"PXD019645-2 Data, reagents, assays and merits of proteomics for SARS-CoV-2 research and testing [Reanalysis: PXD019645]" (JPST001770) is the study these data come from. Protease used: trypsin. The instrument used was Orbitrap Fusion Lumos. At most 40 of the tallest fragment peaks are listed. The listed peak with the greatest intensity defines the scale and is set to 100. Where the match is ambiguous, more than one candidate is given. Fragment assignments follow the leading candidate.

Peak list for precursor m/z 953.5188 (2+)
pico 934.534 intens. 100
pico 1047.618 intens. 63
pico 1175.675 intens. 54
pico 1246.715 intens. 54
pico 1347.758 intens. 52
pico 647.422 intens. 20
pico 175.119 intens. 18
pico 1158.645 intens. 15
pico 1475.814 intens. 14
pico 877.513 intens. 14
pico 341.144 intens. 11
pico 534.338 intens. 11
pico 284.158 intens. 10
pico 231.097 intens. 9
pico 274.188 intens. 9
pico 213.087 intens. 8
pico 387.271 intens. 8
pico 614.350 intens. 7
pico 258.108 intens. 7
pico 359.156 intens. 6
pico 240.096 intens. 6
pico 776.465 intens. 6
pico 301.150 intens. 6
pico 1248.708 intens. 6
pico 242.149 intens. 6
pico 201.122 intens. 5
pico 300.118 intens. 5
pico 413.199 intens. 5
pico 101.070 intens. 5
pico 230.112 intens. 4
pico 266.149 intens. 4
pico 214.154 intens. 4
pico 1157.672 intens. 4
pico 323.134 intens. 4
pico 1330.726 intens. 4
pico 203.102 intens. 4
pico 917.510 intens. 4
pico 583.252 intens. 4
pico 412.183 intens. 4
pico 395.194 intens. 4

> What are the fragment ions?
934.534 y8 | 1047.618 y9 | 1175.675 y10 | 1246.715 y11 | 1347.758 y12 | 647.422 y5 | 175.119 y1 | 1158.645 y10-NH3 | 1475.814 y13 | 877.513 y7 | 341.144 int(TEQ-H2O) | 534.338 y4 | 284.158 b3-H2O | 231.097 int(TE) | 274.188 y2 | 213.087 int(TE-H2O) | 387.271 y3 | 258.108 int(EQ) | 359.156 int(TEQ) | 240.096 int(EQ-H2O) | 776.465 y6 | 301.150 int(QTA) | 242.149 int(QL) | 201.122 b2 | 413.199 b4-H2O | 101.070 imm(Q) | 230.112 int(QT) | 214.154 int(QL-CO) | 1157.672 y10-H2O | 1330.726 y12-NH3 | 203.102 int(TE-CO) | 917.510 y8-NH3

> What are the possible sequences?
LSTEQTAQLGTELFIVR, 0.99

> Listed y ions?
y1, y2, y3, y4, y5, y6, y7, y8, y9, y10, y11, y12 and y13.